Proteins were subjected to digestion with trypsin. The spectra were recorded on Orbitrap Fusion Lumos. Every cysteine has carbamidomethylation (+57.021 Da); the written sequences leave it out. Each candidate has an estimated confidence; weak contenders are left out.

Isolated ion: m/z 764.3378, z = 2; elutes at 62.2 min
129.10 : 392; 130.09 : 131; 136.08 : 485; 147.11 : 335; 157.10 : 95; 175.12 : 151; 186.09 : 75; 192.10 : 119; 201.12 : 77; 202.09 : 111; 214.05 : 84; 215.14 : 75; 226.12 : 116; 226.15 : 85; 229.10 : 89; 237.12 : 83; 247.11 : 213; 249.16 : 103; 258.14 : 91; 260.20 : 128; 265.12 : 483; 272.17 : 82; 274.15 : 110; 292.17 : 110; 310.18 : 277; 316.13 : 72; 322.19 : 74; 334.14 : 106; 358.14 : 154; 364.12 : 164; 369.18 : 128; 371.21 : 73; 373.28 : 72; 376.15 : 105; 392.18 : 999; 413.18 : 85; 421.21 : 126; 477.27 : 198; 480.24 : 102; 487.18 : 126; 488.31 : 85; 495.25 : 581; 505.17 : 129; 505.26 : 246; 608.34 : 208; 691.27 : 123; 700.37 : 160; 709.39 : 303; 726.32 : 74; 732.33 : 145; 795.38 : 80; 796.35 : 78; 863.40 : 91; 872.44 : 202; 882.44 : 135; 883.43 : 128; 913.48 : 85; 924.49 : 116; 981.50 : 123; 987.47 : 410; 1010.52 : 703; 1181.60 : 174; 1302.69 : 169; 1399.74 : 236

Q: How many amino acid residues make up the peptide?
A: It has 12 residues.

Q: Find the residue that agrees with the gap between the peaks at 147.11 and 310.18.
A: gap=163.07; residue=tyrosine (Y); residue mass=163.06

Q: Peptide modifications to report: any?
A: Yes, the peptide carries oxidation on M4.

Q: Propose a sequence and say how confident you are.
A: EYTM[Oxidation]DYTIGQYK
P(correct): 0.99

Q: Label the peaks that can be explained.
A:
| m/z | ion |
|---|---|
| 495.25 | y4 |
| 136.08 | Y immonium |
| 265.12 | a2 |
| 987.47 | y8 |
| 147.11 | y1 |
| 709.39 | y6 |
| 310.18 | y2 |
| 608.34 | y5 |
| 872.44 | y7 |
| 364.12 | int(TM[Oxidation]D) |
| 130.09 | y1-NH3 |
| 421.21 | y3-NH3 |
| 292.17 | y2-H2O |
| 376.15 | b3-H2O |

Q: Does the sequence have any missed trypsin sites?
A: None present.

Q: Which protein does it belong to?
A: 3-hydroxyisobutyryl-CoA hydrolase, mitochondrial (g.31990, A0A1B6H0K1, Cuerna arida), residues 118 to 129.

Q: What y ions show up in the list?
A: y1, y2, y4, y5, y6, y7 and y8.